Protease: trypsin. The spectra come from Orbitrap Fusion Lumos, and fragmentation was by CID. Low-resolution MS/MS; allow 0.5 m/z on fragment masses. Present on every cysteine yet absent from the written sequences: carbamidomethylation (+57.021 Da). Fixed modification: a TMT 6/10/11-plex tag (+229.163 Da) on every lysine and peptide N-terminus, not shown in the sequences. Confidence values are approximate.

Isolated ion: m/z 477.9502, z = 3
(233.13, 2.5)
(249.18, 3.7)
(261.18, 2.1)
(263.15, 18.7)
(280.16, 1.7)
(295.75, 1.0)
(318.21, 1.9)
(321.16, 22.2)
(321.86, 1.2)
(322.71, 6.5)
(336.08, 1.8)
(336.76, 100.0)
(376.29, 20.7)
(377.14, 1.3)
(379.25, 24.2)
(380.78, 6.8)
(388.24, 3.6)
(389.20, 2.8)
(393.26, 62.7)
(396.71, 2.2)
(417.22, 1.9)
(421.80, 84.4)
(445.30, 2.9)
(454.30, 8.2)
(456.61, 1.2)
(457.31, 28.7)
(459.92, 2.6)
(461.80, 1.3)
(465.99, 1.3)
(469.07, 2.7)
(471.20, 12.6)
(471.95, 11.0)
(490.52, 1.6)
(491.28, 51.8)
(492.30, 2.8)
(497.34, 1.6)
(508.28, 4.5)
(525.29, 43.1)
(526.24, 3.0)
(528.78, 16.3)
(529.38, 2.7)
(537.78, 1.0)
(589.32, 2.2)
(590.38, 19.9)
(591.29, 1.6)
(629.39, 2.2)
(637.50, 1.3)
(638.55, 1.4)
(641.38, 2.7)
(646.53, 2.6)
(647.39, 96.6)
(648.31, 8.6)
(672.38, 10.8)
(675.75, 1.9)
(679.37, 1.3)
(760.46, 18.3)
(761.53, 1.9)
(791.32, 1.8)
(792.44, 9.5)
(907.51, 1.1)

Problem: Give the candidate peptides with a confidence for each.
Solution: SAHFLGVDK - 0.99

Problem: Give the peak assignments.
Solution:
b3(2+)	263.15
b4(2+)	336.76
y1	376.29
y1 M+1	377.14
y5(2+)	380.78
b2	388.24
b5(2+)	393.26
b6(2+)	421.80
y6-18(2+)	445.30
y6(2+)	454.30
b7(2+)	471.20
y2	491.28
y2 M+1	492.30
b3	525.29
b3 M+1	526.24
b8(2+)	528.78
y3	590.38
y3 M+1	591.29
y4-18	629.39
y4	647.39
y4 M+1	648.31
b4	672.38
y5	760.46
y5 M+1	761.53
y6	907.51

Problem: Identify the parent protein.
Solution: rRNA methyltransferase 1, mitochondrial (MRM1, Q6IN84), residues 165 to 173.